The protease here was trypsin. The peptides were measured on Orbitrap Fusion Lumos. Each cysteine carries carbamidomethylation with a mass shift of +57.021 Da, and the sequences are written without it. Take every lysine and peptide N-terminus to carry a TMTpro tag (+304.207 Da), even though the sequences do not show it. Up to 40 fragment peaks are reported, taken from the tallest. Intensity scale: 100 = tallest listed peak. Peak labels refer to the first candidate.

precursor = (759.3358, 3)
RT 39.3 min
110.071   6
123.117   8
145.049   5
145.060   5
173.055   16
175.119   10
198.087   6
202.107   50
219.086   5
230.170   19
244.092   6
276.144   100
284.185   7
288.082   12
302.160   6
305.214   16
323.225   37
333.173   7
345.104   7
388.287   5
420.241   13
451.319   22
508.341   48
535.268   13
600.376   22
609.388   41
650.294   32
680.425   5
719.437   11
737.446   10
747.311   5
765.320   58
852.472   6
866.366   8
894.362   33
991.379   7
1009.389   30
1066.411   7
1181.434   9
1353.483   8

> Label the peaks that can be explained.
y1 +K 451.319 | y2 +G 508.341 | y3 +T 609.388 | y4 +A 680.425 | y5 +G 737.446 | y6 +D 852.472 | b1 +D 420.241 | b2 +D 535.268 | b3 +D 650.294 | b4 +D 765.320 | b5 +E 894.362 | b6 +D 1009.389 | b7 +G 1066.411 | b8 +D 1181.434 | b10 +GD 1353.483 | y5-H2O 719.437 | b4-H2O 747.311 | b6-H2O 991.379 | a5 866.366 | DG-CO internal 145.060 | DG internal 173.055 | GDA internal 244.092 | DGD internal 288.082 | DGDG internal 345.104 | intact tag 305.214

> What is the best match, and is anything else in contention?
DDDDEDGDGDADGATGK
Est. probability: 99%

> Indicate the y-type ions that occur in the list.
y1, y2, y3, y4, y5 and y6.

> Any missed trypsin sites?
No, none.

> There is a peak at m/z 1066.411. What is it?
The ion b7 gives the peak at m/z 1066.411; it corresponds to the first 7 residues (DDDDEDG), charge 1+.

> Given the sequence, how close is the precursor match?
Taking 759.3358 as the calculated m/z, the error equals -0.1 ppm.